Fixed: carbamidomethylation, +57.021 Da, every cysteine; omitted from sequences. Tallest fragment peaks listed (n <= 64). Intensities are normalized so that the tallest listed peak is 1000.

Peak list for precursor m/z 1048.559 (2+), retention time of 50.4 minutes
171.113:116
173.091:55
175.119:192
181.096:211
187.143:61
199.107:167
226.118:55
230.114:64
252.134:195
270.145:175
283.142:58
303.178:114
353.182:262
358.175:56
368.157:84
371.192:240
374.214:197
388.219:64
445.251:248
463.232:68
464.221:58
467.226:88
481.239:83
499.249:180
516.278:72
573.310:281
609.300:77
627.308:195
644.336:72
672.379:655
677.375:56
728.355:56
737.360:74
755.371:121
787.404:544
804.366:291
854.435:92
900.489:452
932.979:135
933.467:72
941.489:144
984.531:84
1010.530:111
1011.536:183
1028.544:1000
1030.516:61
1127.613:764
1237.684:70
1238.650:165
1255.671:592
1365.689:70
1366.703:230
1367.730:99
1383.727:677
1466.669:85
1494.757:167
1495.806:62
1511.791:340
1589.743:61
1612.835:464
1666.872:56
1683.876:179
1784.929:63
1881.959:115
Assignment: ITPTATQQQVQLDVQAAQR, very high
Formula: C88H150N28O31; Monoisotopic mass: 2095.1022 Da; Intensity explained: 78%; Cleavages seen: 17 of 18; Protein match: Toll-interacting protein (LOC113914759, A0A6J2BVK0); Position in protein: 24-42; Residues whose order the peaks leave open: I1-T2
Ion assignments:
* 171.113 = internal TP-CO
* 173.091 = internal TA
* 175.119 = y1+
* 181.096 = internal TP-H2O
* 187.143 = a2+
* 199.107 = internal TP
* 230.114 = internal TQ
* 252.134 = internal PTA-H2O
* 270.145 = internal PTA
* 303.178 = y2+
* 358.175 = internal TQQ
* 371.192 = internal TPTA
* 374.214 = y3+
* 445.251 = y4+
* 499.249 = internal PTATQ
* 573.310 = y5+
* 627.308 = internal PTATQQ
* 672.379 = y6+
* 787.404 = y7+
* 900.489 = y8+
* 932.979 = y17-NH3++
* 941.489 = y17++
* 1010.530 = y9-H2O+
* 1028.544 = y9+
* 1127.613 = y10+
* 1238.650 = y11-NH3+
* 1255.671 = y11+
* 1366.703 = y12-NH3+
* 1383.727 = y12+
* 1494.757 = y13-NH3+
* 1511.791 = y13+
* 1612.835 = y14+
* 1683.876 = y15+
* 1784.929 = y16+
* 1881.959 = y17+

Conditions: In terms of species, the sample is from Zalophus californianus. Experimental condition: material: cerebrospinal fluid; setting: stranded animals in rehabilitation, collected post-mortem. Proteins were proteolysed with trypsin. Source instrument: Orbitrap Fusion Lumos.